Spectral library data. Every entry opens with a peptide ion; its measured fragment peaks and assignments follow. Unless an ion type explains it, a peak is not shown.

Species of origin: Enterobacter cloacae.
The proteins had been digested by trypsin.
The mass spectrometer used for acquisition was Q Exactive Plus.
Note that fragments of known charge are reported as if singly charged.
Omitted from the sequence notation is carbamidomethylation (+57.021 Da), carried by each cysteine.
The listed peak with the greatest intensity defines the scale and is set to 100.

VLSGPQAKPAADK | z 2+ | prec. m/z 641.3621
[1182.656, 35%] y12+
[1069.561, 100%] y11+
[982.537, 68%] y10+
[925.515, 58%] y9+
[700.401, 20%] y7+
[629.365, 15%] y6+
[535.287, 67%] y11++
[501.270, 29%] y5+
[213.161, 39%] b2+
[185.166, 55%] a2+
[147.114, 18%] y1+
[130.087, 17%] y1-NH3+
[129.103, 49%] y1-H2O+
Match confidence: 0.99

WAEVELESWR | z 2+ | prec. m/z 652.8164
[1118.549, 69%] y9+
[1047.513, 100%] y8+
[918.471, 66%] y7+
[819.402, 69%] y6+
[690.359, 40%] y5+
[577.274, 23%] y4+
[448.231, 27%] y3+
[387.167, 32%] b3+
[361.200, 5%] y2+
[258.125, 42%] b2+
[230.130, 39%] a2+
[229.119, 7%] int(EV)
[201.124, 11%] int(EV-CO)
[175.120, 32%] y1+
[159.092, 76%] W immonium
[102.056, 13%] E immonium
Match confidence: 0.99

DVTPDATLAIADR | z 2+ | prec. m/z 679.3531
[1143.604, 28%] y11+
[1125.591, 5%] y11-H2O+
[1042.555, 100%] y10+
[1024.546, 5%] y10-H2O+
[945.502, 11%] y9+
[830.475, 11%] y8+
[759.438, 9%] y7+
[658.390, 6%] y6+
[545.306, 11%] y5+
[474.269, 5%] y4+
[385.172, 2%] int(TPDA)
[361.184, 5%] y3+
[316.151, 8%] b3+
[284.125, 3%] int(PDA)
Match confidence: 0.99

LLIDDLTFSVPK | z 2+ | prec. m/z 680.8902
[1247.690, 6%] y11+
[1134.605, 51%] y10+
[1116.594, 2%] y10-H2O+
[1021.521, 51%] y9+
[1003.511, 3%] y9-H2O+
[906.495, 18%] y8+
[791.469, 7%] y7+
[678.385, 16%] y6+
[577.336, 9%] y5+
[570.316, 3%] b5+
[445.194, 6%] int(DDLT)
[430.268, 8%] y4+
[344.146, 13%] int(IDD)
[343.236, 6%] y3+
[342.203, 3%] int(LID)
[330.166, 2%] int(DLT)
[312.155, 2%] int(DLT-H2O)
[244.166, 47%] y2+
[229.118, 6%] int(ID)
[227.176, 65%] b2+
[226.155, 6%] y2-H2O+
[215.139, 3%] int(LT)
[201.124, 6%] int(ID-CO)
[199.181, 100%] a2+
[147.113, 5%] y1+
[129.103, 8%] y1-H2O+
[120.081, 5%] F immonium
Match confidence: 0.99

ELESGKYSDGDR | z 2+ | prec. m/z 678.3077
[1113.479, 43%] y10+
[1095.476, 53%] y10-H2O+
[984.438, 86%] y9+
[897.405, 60%] y8+
[840.379, 17%] y7+
[712.292, 100%] y6+
[613.786, 20%] y11++
[549.230, 45%] y5+
[492.725, 38%] y9++
[354.171, 12%] b3-H2O+
[347.168, 63%] y3+
[273.156, 12%] int(SGK)
[243.135, 40%] b2+
[225.124, 29%] b2-H2O+
[215.139, 88%] a2+
[175.119, 69%] y1+
[102.056, 37%] a1+
Match confidence: 0.99